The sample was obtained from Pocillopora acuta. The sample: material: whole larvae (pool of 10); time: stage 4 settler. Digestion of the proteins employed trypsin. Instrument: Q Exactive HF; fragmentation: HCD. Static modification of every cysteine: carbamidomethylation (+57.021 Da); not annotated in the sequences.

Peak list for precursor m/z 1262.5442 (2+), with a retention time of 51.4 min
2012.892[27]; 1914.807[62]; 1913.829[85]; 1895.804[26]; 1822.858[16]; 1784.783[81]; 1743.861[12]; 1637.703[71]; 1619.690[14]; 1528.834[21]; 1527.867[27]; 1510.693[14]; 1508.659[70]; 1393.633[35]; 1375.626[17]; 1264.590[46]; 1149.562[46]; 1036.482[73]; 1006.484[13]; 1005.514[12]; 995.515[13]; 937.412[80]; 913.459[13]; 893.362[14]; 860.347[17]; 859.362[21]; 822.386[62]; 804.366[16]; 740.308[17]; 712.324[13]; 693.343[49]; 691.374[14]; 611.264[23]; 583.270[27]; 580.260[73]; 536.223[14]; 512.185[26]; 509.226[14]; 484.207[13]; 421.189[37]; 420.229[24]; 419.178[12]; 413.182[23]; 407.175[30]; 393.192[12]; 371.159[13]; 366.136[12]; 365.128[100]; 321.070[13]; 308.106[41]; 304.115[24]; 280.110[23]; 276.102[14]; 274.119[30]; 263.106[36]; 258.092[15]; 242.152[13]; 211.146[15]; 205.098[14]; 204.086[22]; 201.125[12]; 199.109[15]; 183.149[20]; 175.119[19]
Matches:
1. GFCFVEFEDEDIVDELCCIK (70%)
2. GFCFVEFEDEDIVDELCCLK (25%)
These differ only by I and L, which have the same mass.
Neutral mass: 2523.074 Da
Fragment annotation, taking the likeliest candidate: 205.10 is b2 | 280.11 is FC-CO internal | 308.11 is FC internal | 321.07 is CC internal | 365.13 is b3 | 407.18 is CFV internal | 420.23 is y3 | 580.26 is y4 | 583.27 is a5 | 611.26 is b5 | 693.34 is y5 | 740.31 is b6 | 804.37 is y6-H2O | 822.39 is y6 | 937.41 is y7 | 1036.48 is y8 | 1149.56 is y9 | 1264.59 is y10 | 1375.63 is y11-H2O | 1393.63 is y11 | 1508.66 is y12 | 1619.69 is y13-H2O | 1637.70 is y13 | 1784.78 is y14 | 1895.80 is y15-H2O | 1913.83 is y15 | 2012.89 is y16